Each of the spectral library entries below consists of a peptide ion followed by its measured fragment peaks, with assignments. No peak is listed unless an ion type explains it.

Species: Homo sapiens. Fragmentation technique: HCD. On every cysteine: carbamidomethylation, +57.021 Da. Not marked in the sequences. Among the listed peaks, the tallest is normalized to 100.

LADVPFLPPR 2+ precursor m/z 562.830
120.082:7 [immonium F]
157.135:10 [a2]
175.120:10 [y1]
185.130:15 [b2]
187.108:12 [internal DV-CO]
215.105:1 [internal DV]
217.135:6 [internal PF-CO]
245.130:7 [internal PF]
300.157:55 [b3]
352.199:12 [y3-NH3]
358.212:2 [internal PFL]
363.720:9 [y6^2]
369.226:20 [y3]
371.231:15 [a4]
399.225:2 [b4]
482.310:7 [y4]
629.377:11 [y5]
709.403:2 [y6-NH3]
726.433:100 [y6]
825.500:6 [y7]
940.523:11 [y8]
Confidence: 0.99

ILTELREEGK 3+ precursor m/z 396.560
129.103:28 [y1-H2O]
130.087:14 [y1-NH3]
147.113:14 [y1]
186.124:8 [y2-H2O]
187.108:3 [y2-NH3]
187.145:11 [internal LT-CO]
197.129:10 [internal LT-H2O]
199.181:49 [a2]
203.103:26 [internal TE-CO]
204.135:40 [y2]
215.139:9 [internal LT]
227.176:10 [b2]
231.098:20 [internal TE]
315.167:9 [y3-H2O]
333.177:7 [y3]
366.206:17 [y6^2]
399.236:2 [internal ELR]
421.722:5 [y7-H2O^2]
430.727:15 [y7^2]
444.210:2 [y4-H2O]
462.221:2 [y4]
472.246:7 [y8-H2O^2]
481.252:100 [y8^2]
500.284:11 [internal TELR]
528.280:12 [internal ELRE]
528.788:14 [y9-H2O^2]
537.794:44 [y9^2]
618.321:14 [y5]
713.399:9 [y6-H2O]
731.405:44 [y6]
842.436:10 [y7-H2O]
843.428:12 [y7-NH3]
860.446:41 [y7]
943.477:3 [y8-H2O]
961.495:26 [y8]
Confidence: 0.99

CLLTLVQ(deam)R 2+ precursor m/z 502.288
133.044:3 [a1]
158.094:1 [y1-NH3]
175.121:14 [y1]
187.146:4 [internal LT-CO]
197.130:1 [internal LT-H2O]
199.182:7 [internal LL-CO]
215.141:5 [internal LT]
227.178:3 [internal LL]
246.129:10 [a2]
256.115:1 [b2-H2O]
274.124:30 [b2]
304.164:6 [y2]
310.215:3 [internal LLT-H2O]
328.228:2 [internal LLT]
356.724:3 [y6-H2O^2]
359.214:3 [a3]
386.207:3 [y3-NH3]
387.210:3 [b3]
403.234:18 [y3]
413.268:4 [y7-H2O^2]
460.262:1 [a4]
470.247:3 [b4-H2O]
488.258:2 [b4]
493.284:2 [parent-H2O^2]
516.319:31 [y4]
583.332:1 [b5-H2O]
599.358:2 [y5-H2O]
617.367:100 [y5]
712.442:10 [y6-H2O]
730.452:61 [y6]
825.526:1 [y7-H2O]
843.540:5 [y7]
Confidence: 0.99

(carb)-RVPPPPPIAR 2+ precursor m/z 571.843
112.088:7 [immonium R-NH3]
157.109:9 [y1-H2O]
158.093:9 [y1-NH3]
167.118:3 [internal PP-CO]
175.120:51 [y1]
195.114:8 [internal PP]
200.115:71 [b1]
229.130:7 [y2-NH3]
246.157:4 [y2]
271.189:33 [a2]
282.157:37 [b2-NH3]
287.162:7 [b5-NH3^2]
295.675:9 [b5^2]
299.184:21 [b2]
325.704:5 [y6^2]
335.689:3 [b6-NH3^2]
344.202:4 [b6^2]
374.230:7 [y7^2]
379.210:10 [b3-NH3]
396.238:4 [b3]
422.757:7 [y8^2]
439.268:4 [y4-NH3]
456.295:4 [y4]
476.267:5 [b4-NH3]
536.322:9 [y5-NH3]
553.348:12 [y5]
563.332:41 [parent-NH3^2]
633.375:10 [y6-NH3]
650.402:38 [y6]
730.429:7 [y7-NH3]
747.455:67 [y7]
827.483:5 [y8-NH3]
844.509:100 [y8]
880.510:3 [b8-NH3]
943.578:16 [y9]
951.547:4 [b9-NH3]
Confidence: 0.99